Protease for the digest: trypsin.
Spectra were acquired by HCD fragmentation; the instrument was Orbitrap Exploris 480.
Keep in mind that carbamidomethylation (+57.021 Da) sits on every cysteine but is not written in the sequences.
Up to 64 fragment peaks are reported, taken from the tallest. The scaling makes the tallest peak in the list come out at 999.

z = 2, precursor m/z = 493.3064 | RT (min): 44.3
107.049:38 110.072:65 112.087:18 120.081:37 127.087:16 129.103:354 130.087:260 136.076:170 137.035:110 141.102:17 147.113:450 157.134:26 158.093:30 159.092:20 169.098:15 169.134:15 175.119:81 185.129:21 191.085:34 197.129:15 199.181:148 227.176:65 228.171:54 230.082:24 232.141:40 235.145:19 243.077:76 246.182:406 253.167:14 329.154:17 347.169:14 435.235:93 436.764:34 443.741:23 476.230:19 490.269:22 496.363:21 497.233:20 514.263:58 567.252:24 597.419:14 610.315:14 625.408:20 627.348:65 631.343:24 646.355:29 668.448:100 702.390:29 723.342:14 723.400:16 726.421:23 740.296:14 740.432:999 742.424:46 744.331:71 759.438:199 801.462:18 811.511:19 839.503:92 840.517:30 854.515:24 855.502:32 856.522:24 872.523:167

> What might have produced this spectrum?
ILLREDVK
Confidence: confident
Other contenders: none close

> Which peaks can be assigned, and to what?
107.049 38 ?
110.072 65 ?
112.087 18 immonium R-17
120.081 37 ?
127.087 16 ?
129.103 354 y(1)-18
130.087 260 y(1)-17
136.076 170 ?
137.035 110 ?
141.102 17 ?
147.113 450 y(1)
157.134 26 ?
158.093 30 ?
159.092 20 ?
169.098 15 ?
169.134 15 ?
175.119 81 ?
185.129 21 ?
191.085 34 ?
197.129 15 ?
199.181 148 a(2)
227.176 65 b(2)
228.171 54 y(2)-18
230.082 24 ?
232.141 40 ?
235.145 19 ?
243.077 76 ?
246.182 406 y(2)
253.167 14 ?
329.154 17 ?
347.169 14 ?
435.235 93 ?
436.764 34 y(7)^2
443.741 23 ?
476.230 19 ?
490.269 22 ?
496.363 21 b(4)
497.233 20 ?
514.263 58 int LRED
567.252 24 ?
597.419 14 ?
610.315 14 ?
625.408 20 b(5)
627.348 65 ?
631.343 24 ?
646.355 29 y(5)
668.448 100 ?
702.390 29 ?
723.342 14 ?
723.400 16 b(6)-17
726.421 23 ?
740.296 14 ?
740.432 999 b(6)
742.424 46 ?
744.331 71 ?
759.438 199 y(6)
801.462 18 ?
811.511 19 a(7)
839.503 92 b(7)
840.517 30 ?
854.515 24 y(7)-18
855.502 32 y(7)-17
856.522 24 ?
872.523 167 y(7)

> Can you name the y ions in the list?
y1, y2, y5, y6 and y7.

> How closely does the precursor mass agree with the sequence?
Theory gives m/z 493.3057; the error is then +1.5 ppm.